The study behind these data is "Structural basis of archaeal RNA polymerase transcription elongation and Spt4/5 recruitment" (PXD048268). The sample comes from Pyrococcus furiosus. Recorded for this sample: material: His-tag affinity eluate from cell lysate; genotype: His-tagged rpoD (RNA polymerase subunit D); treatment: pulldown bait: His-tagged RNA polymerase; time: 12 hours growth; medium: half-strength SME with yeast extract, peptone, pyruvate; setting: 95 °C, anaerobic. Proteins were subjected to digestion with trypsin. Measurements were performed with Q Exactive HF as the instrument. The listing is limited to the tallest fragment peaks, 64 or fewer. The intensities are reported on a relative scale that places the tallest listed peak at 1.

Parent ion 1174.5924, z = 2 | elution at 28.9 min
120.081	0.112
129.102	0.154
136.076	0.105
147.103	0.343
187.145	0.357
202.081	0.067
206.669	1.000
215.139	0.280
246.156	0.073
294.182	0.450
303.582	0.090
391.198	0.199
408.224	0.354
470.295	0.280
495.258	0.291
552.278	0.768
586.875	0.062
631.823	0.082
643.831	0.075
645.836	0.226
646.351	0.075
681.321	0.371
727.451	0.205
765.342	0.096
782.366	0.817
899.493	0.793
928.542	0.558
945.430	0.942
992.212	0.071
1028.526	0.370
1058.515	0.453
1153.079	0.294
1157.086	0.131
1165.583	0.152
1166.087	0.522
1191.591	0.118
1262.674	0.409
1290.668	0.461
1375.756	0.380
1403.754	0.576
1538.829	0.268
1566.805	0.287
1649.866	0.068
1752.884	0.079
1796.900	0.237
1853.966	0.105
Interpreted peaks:
mz,ion
120.081,imm. F
129.102,y1-H2O
136.076,imm. Y
187.145,a2
202.081,int(SN)
215.139,b2
294.182,y2
391.198,y3-NH3
408.224,y3
495.258,y4
552.278,y5
645.836,b11++
681.321,y6
727.451,b6
765.342,y7-NH3
782.366,y7
899.493,b8
945.430,y8
1028.526,b9
1058.515,y9
1165.583,precursor-H2O++
1166.087,precursor-NH3++
1191.591,b10
1262.674,a11
1290.668,b11
1375.756,a12
1403.754,b12
1538.829,a13
1566.805,b13
1649.866,b14-H2O
1796.900,b15
Top hit: TIVRKEGDEYVIYTEGSNFK [99%]
Modifications: none
Mass error: +0.3 ppm
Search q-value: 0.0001
Protein: DNA-directed RNA polymerase subunit Rpo1C (rpo1C, Q8U0M5)
Observed mass: 2347.170 Da
Order not shown by the fragments: T1-I2, V3-E6, G7-D8, F19-K20